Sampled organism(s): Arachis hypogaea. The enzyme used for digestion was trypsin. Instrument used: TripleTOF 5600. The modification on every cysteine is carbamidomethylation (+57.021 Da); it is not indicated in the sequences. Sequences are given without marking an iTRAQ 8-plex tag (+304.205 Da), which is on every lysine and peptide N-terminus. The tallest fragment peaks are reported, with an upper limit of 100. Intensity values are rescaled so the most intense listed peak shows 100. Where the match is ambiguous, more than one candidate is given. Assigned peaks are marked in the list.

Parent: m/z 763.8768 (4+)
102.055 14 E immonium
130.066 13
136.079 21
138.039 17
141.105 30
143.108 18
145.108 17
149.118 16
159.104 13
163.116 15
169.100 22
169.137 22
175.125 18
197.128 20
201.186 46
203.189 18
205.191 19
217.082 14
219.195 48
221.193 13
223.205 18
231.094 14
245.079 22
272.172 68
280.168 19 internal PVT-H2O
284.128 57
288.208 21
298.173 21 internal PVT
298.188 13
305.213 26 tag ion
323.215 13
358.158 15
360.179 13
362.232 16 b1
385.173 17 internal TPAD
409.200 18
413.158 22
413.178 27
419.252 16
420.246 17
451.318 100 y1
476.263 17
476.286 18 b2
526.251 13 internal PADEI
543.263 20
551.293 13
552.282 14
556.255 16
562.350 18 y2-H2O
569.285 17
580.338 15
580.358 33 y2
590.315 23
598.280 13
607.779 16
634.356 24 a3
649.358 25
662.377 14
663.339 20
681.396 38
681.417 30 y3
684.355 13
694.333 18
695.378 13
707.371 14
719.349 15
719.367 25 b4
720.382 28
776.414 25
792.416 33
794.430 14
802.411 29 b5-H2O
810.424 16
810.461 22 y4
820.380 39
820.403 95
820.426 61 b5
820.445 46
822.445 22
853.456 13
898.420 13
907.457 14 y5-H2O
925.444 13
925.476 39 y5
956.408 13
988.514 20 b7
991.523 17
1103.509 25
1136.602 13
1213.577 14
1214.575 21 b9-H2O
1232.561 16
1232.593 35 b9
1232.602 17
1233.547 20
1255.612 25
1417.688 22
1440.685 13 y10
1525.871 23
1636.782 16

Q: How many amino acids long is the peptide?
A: The peptide is 23 residues long.

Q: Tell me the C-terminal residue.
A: Lysine [K].

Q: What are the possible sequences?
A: GNWGTPADEIAPVTEEGVN[+0.9840]ETEK (95%)

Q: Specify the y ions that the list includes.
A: y1, y2, y3, y4, y5 and y10.

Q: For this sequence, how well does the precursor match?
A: With a calculated m/z of 763.8856, the error comes to -11.6 ppm.

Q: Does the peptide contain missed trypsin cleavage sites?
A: No, none.

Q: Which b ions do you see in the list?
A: b1, b2, b4, b5, b7 and b9.